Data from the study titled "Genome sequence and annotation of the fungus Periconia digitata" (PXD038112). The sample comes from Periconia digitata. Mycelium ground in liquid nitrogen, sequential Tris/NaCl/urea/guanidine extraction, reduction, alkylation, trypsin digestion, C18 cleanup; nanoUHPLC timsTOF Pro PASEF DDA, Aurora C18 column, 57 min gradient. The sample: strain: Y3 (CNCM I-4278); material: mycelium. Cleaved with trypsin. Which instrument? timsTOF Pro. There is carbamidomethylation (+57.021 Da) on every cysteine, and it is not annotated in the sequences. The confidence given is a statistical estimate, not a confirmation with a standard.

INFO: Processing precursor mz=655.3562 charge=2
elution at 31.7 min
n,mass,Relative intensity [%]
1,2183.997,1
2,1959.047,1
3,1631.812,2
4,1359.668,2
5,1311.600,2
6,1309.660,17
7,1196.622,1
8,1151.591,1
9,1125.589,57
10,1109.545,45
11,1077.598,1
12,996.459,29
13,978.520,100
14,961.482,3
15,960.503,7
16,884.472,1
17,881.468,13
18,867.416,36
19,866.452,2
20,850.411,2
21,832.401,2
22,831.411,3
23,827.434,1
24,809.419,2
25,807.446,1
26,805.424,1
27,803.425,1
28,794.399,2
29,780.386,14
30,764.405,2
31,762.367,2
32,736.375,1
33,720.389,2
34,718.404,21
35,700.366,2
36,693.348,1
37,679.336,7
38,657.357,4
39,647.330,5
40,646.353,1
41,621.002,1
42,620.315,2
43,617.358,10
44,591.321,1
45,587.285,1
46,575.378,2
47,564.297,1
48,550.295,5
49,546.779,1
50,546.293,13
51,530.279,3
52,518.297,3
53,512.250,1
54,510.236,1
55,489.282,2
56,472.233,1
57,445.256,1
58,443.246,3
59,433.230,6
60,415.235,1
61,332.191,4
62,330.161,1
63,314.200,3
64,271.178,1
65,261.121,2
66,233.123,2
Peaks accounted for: 433.230: y4, 617.358: y6, 718.404: y7, 881.468: y8, 1125.589: y10, 332.191: b3, 693.348: b6, 764.405: b7, 978.520: b9, 415.235: y4-H2O, 961.482: y9-NH3, 960.503: b9-H2O, 646.353: prec-H2O++, 261.121: int PY
Sequences that fit:
1) ALFPYTAITANK	almost certain, 99%
Formula: C62H96N14O17; Error: -7.6 ppm; Intensity explained: 48%; Backbone bonds with an ion: 8 of 11; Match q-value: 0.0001; Taxon: Periconia digitata; Peptide ends: one end was not made by the enzyme; Order not fixed by the main ion series: A1-L2, A10-K12